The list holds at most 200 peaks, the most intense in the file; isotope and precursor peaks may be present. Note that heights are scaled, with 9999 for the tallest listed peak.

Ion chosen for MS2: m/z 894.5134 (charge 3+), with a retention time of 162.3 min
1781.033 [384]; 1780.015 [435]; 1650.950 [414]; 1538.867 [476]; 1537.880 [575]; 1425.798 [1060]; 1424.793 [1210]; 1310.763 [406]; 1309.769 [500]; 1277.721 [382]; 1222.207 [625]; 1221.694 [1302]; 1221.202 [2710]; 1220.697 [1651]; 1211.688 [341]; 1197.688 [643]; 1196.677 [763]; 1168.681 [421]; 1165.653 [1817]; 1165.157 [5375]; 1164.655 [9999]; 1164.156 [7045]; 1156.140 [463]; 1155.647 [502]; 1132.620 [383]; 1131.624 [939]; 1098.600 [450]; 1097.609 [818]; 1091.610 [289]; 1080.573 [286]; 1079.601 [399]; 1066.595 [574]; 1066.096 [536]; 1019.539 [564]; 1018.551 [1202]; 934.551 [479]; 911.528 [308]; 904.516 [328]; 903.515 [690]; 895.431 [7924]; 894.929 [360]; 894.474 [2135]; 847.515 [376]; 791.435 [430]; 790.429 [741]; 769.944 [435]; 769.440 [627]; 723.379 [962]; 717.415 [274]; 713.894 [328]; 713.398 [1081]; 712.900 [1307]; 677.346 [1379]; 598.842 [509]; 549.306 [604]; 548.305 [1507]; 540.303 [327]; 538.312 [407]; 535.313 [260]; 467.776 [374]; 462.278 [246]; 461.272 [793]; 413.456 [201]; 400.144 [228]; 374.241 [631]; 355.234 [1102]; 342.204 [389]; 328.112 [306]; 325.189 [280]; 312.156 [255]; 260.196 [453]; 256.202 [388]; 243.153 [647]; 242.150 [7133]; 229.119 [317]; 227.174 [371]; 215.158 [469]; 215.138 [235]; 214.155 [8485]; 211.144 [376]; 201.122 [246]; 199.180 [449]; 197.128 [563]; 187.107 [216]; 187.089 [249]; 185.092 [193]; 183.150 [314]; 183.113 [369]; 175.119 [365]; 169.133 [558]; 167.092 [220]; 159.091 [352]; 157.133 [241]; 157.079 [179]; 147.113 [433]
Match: (+57.02)-ALLPVANRPVLSYVLDLLESSNLK
P(correct): 0.75
Other contenders: none of these (0.25)
Measured neutral mass: 2680.518 Da
Peaks accounted for:
* 147.113 = y1 +K
* 260.196 = y2 +L
* 374.241 = y3 +N
* 461.272 = y4 +S
* 548.305 = y5 +S
* 677.346 = y6 +E
* 790.429 = y7 +L
* 903.515 = y8 +L
* 1018.551 = y9 +D
* 1131.624 = y10 +L
* 1066.096 = y19(2+)
* 1164.156 = y21(2+) +PV
* 1220.697 = y22(2+) +L
* 242.150 = b2 +(+57.02)-AL
* 355.234 = b3 +L
* 1211.688 = b22(2+)
* 1155.647 = y21-17(2+)
* 717.415 = b13-18(2+)
* 214.155 = a2
* 169.133 = internal-PV-28
* 183.113 = internal-LS-18
* 183.150 = internal-LP-28
* 197.128 = internal-PV
* 199.180 = internal-LL-28
* 201.122 = internal-LS
* 211.144 = internal-LP
* 227.174 = internal-LL
* 229.119 = internal-LD
* 342.204 = internal-LDL
* 538.312 = internal-PVANR
* 215.158 = a2 iso1
* 243.153 = b2 iso1
* 462.278 = y4 iso1
* 549.306 = y5 iso1
* 791.435 = y7 iso1
* 904.516 = y8 iso1
* 1066.595 = y19(2+) iso1
* 1132.620 = y10 iso1
* 1156.140 = y21-17(2+) iso1
* 1164.655 = y21(2+) iso1
* 1165.157 = y21(2+) iso2
* 1165.653 = y21(2+) iso3
* 1221.202 = y22(2+) iso1
* 1221.694 = y22(2+) iso2
* 1222.207 = y22(2+) iso3

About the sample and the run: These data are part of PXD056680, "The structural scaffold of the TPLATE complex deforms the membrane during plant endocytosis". The sample was taken from Arabidopsis thaliana. The study determines the structure and flexibility of the plant TPLATE endocytic complex by integrative structural approaches including crosslinking mass spectrometry. The digestion used trypsin.